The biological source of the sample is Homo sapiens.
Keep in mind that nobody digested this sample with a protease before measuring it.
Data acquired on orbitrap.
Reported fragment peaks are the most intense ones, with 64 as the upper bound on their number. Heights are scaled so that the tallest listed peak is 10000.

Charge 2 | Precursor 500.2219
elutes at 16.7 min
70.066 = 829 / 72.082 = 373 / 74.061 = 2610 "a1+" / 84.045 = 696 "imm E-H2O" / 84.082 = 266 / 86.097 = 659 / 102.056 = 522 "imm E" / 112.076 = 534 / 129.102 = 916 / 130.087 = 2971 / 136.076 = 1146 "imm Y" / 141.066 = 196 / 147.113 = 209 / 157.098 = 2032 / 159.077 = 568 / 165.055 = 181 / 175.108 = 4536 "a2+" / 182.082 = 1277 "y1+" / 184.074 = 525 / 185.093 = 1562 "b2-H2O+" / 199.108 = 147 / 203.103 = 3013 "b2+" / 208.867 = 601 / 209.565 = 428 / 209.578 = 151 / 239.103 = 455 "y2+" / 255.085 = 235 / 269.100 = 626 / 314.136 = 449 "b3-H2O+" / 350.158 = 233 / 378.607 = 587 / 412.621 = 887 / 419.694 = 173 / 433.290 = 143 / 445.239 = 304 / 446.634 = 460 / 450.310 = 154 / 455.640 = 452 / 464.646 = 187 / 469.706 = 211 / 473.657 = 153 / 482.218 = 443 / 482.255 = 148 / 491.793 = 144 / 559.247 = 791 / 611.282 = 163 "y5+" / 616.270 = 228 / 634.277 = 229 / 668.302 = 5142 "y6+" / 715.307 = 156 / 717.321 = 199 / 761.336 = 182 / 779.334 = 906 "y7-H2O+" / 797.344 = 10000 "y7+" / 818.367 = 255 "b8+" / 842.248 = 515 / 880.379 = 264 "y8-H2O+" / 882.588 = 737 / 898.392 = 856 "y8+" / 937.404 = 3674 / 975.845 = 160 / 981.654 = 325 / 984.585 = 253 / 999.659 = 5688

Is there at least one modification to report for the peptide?
No, none.

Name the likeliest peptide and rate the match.
TTEGRTDGY
Reliability: 99%